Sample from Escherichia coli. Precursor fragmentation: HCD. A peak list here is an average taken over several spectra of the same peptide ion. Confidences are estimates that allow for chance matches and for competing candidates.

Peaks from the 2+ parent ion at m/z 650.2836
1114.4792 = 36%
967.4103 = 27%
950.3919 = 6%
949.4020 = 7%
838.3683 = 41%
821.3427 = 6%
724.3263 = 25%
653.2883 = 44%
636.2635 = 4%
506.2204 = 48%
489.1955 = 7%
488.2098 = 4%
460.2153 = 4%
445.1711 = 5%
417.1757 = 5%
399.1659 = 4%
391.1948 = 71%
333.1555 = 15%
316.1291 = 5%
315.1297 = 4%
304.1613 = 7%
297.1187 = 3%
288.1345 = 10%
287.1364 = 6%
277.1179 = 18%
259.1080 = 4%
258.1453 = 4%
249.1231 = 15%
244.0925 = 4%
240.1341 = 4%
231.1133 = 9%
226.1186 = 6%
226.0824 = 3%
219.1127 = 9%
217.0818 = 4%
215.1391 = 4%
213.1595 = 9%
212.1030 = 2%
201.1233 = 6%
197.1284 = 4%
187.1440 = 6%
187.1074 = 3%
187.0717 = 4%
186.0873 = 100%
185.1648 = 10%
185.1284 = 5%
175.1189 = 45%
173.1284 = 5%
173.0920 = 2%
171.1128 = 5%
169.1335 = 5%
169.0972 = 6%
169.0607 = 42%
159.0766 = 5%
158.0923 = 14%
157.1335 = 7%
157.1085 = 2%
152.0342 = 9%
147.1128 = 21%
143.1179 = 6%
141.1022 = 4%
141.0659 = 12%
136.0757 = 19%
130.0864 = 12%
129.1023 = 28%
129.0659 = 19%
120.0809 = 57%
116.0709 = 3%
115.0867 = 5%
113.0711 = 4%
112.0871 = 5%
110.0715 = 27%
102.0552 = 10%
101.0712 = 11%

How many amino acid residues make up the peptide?
Peptide length = 11 residues.

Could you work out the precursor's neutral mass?
The expression (m/z − 1.00728) × 2 evaluates to 1298.553 Da.

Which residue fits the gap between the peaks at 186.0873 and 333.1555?
gap=147.0682; residue=phenylalanine (F); residue mass=147.0684

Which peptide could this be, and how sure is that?
1. GQFENAFN(+0.98)SER (confidence 99%)

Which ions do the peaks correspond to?
101.0712: imm. Q
102.0552: imm. E
112.0871: imm. R-NH3
120.0809: imm. F
157.1085: y1-H2O
158.0923: a2
169.0607: b2-NH3
175.1189: y1
186.0873: b2
217.0818: int. SE
219.1127: int. AF
226.0824: int. EN-H2O
244.0925: int. EN
249.1231: int. FE-CO
259.1080: int. FE-H2O
277.1179: int. FE
287.1364: y2-NH3
297.1187: int. ENA-H2O
304.1613: y2
315.1297: int. ENA
316.1291: b3-NH3
333.1555: b3
391.1948: y3
445.1711: b4-NH3
488.2098: y4-H2O
489.1955: y4-NH3
506.2204: y4
636.2635: y5-NH3
653.2883: y5
724.3263: y6
821.3427: y7-NH3
838.3683: y7
949.4020: y8-H2O
950.3919: y8-NH3
967.4103: y8
1114.4792: y9

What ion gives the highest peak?
m/z 186.0873 is assigned as b2, that is, the first 2 residues (GQ), charge 1+.

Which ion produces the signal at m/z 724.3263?
Assignment for m/z 724.3263: y6, i.e. the last 6 residues (AFNSER), charge 1+.

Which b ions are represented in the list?
b2 and b3.